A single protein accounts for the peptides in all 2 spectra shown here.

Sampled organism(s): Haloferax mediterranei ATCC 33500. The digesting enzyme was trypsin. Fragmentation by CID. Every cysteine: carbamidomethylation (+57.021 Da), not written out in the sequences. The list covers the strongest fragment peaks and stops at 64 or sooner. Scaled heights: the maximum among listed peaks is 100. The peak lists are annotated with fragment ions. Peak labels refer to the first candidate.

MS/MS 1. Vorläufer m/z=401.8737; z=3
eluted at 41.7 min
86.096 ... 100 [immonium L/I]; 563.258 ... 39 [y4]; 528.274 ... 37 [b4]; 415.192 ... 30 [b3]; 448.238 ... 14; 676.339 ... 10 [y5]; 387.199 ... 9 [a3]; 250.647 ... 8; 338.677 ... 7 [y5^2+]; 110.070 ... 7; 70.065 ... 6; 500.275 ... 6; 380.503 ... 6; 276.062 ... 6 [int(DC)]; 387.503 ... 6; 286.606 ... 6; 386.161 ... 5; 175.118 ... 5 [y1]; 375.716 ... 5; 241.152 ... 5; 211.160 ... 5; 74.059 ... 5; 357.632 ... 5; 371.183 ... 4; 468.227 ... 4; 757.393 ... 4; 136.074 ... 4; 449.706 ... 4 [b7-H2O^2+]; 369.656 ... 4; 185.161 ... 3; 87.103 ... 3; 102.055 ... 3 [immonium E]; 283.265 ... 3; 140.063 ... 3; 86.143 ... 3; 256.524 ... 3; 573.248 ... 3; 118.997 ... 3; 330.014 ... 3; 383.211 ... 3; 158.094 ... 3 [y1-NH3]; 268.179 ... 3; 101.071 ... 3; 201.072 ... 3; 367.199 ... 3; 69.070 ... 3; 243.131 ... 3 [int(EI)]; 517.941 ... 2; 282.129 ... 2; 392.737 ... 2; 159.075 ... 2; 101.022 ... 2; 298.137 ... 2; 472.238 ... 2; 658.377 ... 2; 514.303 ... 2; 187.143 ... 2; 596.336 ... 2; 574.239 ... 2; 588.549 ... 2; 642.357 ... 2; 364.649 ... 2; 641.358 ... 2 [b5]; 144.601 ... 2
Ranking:
1. REEIIDCIR (0.90)

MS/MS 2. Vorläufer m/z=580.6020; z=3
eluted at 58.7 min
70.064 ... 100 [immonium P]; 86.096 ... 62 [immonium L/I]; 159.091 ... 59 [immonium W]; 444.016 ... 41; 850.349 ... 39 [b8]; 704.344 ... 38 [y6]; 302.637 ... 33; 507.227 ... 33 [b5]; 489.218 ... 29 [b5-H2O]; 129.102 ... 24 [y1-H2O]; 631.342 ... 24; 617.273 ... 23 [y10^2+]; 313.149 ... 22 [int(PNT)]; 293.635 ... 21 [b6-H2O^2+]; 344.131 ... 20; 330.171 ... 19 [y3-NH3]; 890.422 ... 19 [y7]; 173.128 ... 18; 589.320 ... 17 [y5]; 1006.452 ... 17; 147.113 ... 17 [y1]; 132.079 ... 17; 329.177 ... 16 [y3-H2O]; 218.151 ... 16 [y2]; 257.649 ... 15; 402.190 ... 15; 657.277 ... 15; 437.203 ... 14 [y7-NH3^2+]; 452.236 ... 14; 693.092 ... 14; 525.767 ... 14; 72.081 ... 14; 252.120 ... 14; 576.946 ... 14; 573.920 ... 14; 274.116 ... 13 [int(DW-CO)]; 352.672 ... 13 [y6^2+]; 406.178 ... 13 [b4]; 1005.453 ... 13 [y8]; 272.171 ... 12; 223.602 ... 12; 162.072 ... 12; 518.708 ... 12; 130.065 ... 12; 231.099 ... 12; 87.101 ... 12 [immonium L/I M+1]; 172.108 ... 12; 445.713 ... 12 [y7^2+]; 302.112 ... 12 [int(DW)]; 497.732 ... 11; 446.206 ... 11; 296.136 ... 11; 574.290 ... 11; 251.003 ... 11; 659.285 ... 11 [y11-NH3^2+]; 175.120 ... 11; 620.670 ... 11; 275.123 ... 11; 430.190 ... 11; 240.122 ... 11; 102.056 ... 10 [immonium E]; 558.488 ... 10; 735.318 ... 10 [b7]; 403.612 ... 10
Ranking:
1. GHPNTPMDWDELEAK (0.90)

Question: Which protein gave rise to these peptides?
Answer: 2-methylcitrate dehydratase (prpD, I3R9U2).

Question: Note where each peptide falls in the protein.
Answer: GHPNTPMDWDELEAK (398-412), REEIIDCIR (426-434).

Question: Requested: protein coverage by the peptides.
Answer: 24 of 449 residues covered (5%).